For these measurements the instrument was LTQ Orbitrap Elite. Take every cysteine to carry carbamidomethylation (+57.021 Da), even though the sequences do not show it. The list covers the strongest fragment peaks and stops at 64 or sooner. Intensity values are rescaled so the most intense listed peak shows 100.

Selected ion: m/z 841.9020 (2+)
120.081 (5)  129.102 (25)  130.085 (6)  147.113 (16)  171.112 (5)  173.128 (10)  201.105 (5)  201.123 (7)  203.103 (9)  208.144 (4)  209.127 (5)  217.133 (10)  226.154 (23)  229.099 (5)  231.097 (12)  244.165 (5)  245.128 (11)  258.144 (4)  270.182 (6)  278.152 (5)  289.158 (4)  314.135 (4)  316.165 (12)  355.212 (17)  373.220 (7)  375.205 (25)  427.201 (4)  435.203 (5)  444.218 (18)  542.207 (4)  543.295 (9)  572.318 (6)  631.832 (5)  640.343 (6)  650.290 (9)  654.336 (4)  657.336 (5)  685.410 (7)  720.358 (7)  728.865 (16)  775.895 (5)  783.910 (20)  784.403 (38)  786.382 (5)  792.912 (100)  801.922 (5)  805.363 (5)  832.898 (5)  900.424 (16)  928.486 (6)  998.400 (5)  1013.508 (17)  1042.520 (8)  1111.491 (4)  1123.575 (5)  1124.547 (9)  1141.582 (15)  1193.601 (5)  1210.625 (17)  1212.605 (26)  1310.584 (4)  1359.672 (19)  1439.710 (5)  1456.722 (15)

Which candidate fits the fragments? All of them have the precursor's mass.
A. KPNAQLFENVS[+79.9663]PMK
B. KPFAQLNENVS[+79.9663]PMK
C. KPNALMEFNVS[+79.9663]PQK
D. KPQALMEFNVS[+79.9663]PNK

Final answer: B, KPFAQLNENVS[+79.9663]PMK. In terms of matched b and y ions, the counts are 8 for A, 14 for B, 3 for C and 2 for D.

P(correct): 99%
Ion assignments: 120.081 imm(F); 129.102 y(1)-18; 130.085 y(1)-17; 147.113 y(1); 201.105 int PM-28; 208.144 b(2)-18; 209.127 b(2)-17; 217.133 int PF-28; 226.154 b(2); 229.099 int PM; 245.128 int PF; 278.152 y(2); 316.165 int PFA; 355.212 b(3)-18; 373.220 b(3); 375.205 y(3); 444.218 y(4)-98; 542.207 y(4); 543.295 y(5)-98; 572.318 b(5); 654.336 b(12)-98(2+); 657.336 y(6)-98; 685.410 b(6); 728.865 y(13)-98(2+); 786.382 y(7)-98; 792.912 prec-98(2+); 832.898 prec-18(2+); 900.424 y(8)-98; 928.486 b(8); 998.400 y(8); 1013.508 y(9)-98; 1042.520 b(9); 1111.491 y(9); 1123.575 b(10)-18; 1141.582 b(10); 1210.625 b(11)-98; 1212.605 y(11)-98; 1310.584 y(11); 1359.672 y(12)-98; 1456.722 y(13)-98